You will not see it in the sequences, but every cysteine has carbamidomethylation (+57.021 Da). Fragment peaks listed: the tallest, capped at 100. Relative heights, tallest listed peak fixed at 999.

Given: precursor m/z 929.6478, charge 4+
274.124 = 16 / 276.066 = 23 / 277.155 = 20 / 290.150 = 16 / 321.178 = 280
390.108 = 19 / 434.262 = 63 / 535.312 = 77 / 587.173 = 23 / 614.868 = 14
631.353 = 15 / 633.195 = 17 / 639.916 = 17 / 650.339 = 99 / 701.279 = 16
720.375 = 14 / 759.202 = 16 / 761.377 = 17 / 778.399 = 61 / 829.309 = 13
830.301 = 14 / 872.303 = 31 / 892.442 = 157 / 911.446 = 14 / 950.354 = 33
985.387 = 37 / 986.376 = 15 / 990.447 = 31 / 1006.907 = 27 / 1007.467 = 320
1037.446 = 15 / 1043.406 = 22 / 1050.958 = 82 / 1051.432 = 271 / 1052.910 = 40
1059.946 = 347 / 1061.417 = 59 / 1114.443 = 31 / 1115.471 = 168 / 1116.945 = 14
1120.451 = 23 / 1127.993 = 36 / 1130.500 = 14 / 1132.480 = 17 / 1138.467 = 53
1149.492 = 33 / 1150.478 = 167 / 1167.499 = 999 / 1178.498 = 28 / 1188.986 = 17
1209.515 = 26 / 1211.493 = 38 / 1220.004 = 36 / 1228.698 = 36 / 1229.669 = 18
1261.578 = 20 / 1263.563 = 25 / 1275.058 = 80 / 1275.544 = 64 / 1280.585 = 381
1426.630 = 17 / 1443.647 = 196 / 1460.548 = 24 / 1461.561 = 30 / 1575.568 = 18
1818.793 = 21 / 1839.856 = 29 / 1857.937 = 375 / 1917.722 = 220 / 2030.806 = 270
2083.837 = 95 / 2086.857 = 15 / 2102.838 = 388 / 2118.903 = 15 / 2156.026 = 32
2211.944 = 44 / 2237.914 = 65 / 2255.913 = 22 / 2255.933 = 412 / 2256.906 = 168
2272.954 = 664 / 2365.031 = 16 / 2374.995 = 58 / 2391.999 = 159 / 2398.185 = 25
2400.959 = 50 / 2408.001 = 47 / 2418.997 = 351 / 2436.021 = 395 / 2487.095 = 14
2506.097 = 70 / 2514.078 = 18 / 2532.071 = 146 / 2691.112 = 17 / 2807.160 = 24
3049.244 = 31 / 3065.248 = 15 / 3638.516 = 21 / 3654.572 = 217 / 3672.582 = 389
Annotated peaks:
| m/z | ion |
|---|---|
| 321.18 | y3 +SSK |
| 434.26 | y4 +I |
| 535.31 | y5 +T |
| 650.34 | y6 +D |
| 778.40 | y7 +Q |
| 892.44 | y8 +N |
| 1007.47 | y9 +D |
| 1167.50 | y10 +C |
| 1280.59 | y11 +I |
| 1443.65 | y12 +Y |
| 587.17 | b4 |
| 872.30 | b7 +GDL |
| 985.39 | b8 +L |
| 1114.44 | b9 +E |
| 1460.55 | b12 +CAD |
| 1575.57 | b13 +D |
| 1917.72 | b16 +RAD |
| 639.92 | b16(3+) |
| 2030.81 | b17 +L |
| 1051.43 | b18(2+) +A |
| 701.28 | b18(3+) |
| 2272.95 | b19 +K[+43.0058] |
| 2436.02 | b20 +Y |
| 1275.06 | b21(2+) +I |
| 1132.48 | b28(3+) |
| 761.38 | y7-NH3 |
| 990.45 | y9-NH3 |
| 1149.49 | y10-H2O |
| 1150.48 | y10-NH3 |
| 1263.56 | y11-NH3 |
| 1426.63 | y12-NH3 |
| 950.35 | b16-H2O(2+) |
| 1006.91 | b17-H2O(2+) |
| 2083.84 | b18-H2O |
| 2255.91 | b19-NH3 |
| 2419.00 | b20-NH3 |
| 1209.52 | b20-H2O(2+) |
| 2532.07 | b21-NH3 |
| 2691.11 | b22-H2O |
| 2807.16 | b23-NH3 |
| 3049.24 | b25-NH3 |
| 274.12 | internal IC |
| 276.07 | internal CD |
| 277.16 | internal YI |
| 390.11 | internal CDN |
| 1461.56 | b12+i |
Candidates:
- ECCHGDLLECADDRADLAK[+43.0058]YICDNQDTISSK (90%)
Chemical formula: C148H235N45O59S4
Bond coverage: 19 of 30
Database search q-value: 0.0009
Protein's organism: Bos taurus
Precursor neutral mass: 3714.562 Da
Residues whose order the peaks leave open: E1-H4, G5-L7, C10-D12, R14-D16, S29-K31

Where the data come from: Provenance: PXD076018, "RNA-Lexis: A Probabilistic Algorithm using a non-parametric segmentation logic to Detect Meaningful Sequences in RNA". Taxon: Homo sapiens. Proteins were subjected to digestion with trypsin. Spectra from Orbitrap Exploris 480. Fragments with a clear isotope pattern were recalculated as singly charged ions.